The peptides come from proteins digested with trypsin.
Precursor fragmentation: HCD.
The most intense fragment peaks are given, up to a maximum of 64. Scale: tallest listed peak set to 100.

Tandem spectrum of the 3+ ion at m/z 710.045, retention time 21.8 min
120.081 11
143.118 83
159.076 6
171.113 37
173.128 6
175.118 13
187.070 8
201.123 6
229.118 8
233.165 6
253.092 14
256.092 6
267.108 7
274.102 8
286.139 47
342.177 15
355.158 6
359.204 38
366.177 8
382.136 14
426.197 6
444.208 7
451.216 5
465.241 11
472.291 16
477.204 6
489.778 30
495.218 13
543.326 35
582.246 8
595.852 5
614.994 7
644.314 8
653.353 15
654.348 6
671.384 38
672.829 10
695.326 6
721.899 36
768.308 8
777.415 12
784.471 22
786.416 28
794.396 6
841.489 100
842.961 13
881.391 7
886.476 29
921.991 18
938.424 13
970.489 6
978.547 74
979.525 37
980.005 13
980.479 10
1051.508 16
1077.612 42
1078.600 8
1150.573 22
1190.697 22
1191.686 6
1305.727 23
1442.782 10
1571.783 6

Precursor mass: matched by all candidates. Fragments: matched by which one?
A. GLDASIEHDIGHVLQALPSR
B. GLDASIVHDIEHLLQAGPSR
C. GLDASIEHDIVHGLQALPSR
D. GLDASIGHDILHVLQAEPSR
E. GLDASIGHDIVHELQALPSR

It's C: GLDASIEHDIVHGLQALPSR.

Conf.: high
Annotated peaks: [(143.118, "a2+"), (159.076, "internal AS"), (171.113, "b2+"), (173.128, "internal SI-CO"), (175.118, "y1+"), (187.070, "internal DA"), (201.123, "internal SI"), (229.118, "internal LD"), (253.092, "internal HD"), (256.092, "internal DAS-H2O"), (267.108, "internal EH"), (274.102, "internal DAS"), (286.139, "b3+"), (342.177, "y3-NH3+"), (359.204, "y3+"), (366.177, "internal HDI"), (382.136, "internal EHD"), (426.197, "b5-H2O+"), (444.208, "b5+"), (472.291, "y4+"), (489.778, "y9++"), (495.218, "internal IEHD"), (543.326, "y5+"), (595.852, "y11++"), (614.994, "y17+++"), (644.314, "b12++"), (654.348, "y6-NH3+"), (671.384, "y6+"), (672.829, "b13++"), (721.899, "y13++"), (777.415, "y14-H2O++"), (784.471, "y7+"), (786.416, "y14++"), (841.489, "y8+"), (842.961, "y15++"), (886.476, "y16++"), (921.991, "y17++"), (938.424, "b9+"), (970.489, "y18-H2O++"), (978.547, "y9+"), (1051.508, "b10+"), (1077.612, "y10+"), (1150.573, "b11+"), (1190.697, "y11+"), (1305.727, "y12+"), (1442.782, "y13+")]